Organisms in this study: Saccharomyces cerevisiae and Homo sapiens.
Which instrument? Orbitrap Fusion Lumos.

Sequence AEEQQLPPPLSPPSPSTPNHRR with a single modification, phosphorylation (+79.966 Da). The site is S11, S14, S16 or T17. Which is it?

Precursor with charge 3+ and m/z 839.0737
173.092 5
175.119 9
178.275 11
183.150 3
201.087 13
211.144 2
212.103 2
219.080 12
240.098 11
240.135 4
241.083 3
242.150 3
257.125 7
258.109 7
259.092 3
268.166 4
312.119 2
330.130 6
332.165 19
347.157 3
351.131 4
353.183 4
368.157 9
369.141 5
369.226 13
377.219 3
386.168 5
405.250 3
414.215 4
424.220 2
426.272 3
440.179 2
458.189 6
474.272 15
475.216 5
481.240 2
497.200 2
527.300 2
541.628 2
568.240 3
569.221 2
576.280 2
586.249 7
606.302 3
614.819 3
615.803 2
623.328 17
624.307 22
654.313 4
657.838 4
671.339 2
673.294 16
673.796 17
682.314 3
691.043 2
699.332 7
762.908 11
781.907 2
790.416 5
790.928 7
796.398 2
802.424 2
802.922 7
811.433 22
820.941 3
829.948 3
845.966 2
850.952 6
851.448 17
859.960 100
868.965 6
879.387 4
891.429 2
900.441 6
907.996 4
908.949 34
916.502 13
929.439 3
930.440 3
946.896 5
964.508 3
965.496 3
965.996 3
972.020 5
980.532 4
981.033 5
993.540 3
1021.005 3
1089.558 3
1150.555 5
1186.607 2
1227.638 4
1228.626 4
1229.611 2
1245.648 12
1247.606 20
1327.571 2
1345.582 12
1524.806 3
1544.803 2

The site is S11, and the peptide is written AEEQQLPPPLS[Phospho]PPSPSTPNHRR. S11, not S14, is consistent with y11^2 at 623.328 and y11 at 1245.648. Putting the modification on S11 matches y11^2 at 623.328, y8 at 964.508 and y11 at 1245.648; putting it on S16 does not. y11^2 at 623.328, y8 at 964.508 and y11 at 1245.648 can be explained by S11 but not by T17.

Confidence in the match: secure
Fragment annotation: 175.119 y1 | 964.508 y8 | 1245.648 y11 | 623.328 y11^2 | 908.949 y16^2 | 965.496 y17^2 | 201.087 b2 | 330.130 b3 | 458.189 b4 | 586.249 b5 | 699.332 b6 | 1227.638 y11-18 | 1228.626 y11-17 | 614.819 y11-17^2 | 657.838 y12-98^2 | 1524.806 y14-98 | 762.908 y14-98^2 | 811.433 y15-98^2 | 859.960 y16-98^2 | 900.441 y16-17^2 | 916.502 y17-98^2 | 980.532 y18-98^2 | 1021.005 y18-17^2 | 312.119 b3-18 | 440.179 b4-18 | 568.240 b5-18 | 569.221 b5-17 | 173.092 a2 | 671.339 a6 | 183.150 int LP-28 | 211.144 int LP | 212.103 int PN | 240.098 int EQ-18 | 241.083 int EE-18 | 242.150 int QL | 257.125 int QQ | 258.109 int EQ | 259.092 int EE | 368.157 int EQQ-18 | 386.168 int EQQ | 405.250 int LPPP | 965.996 y17^2 13C | 981.033 y18-98^2 13C | 1229.611 y11-17 13C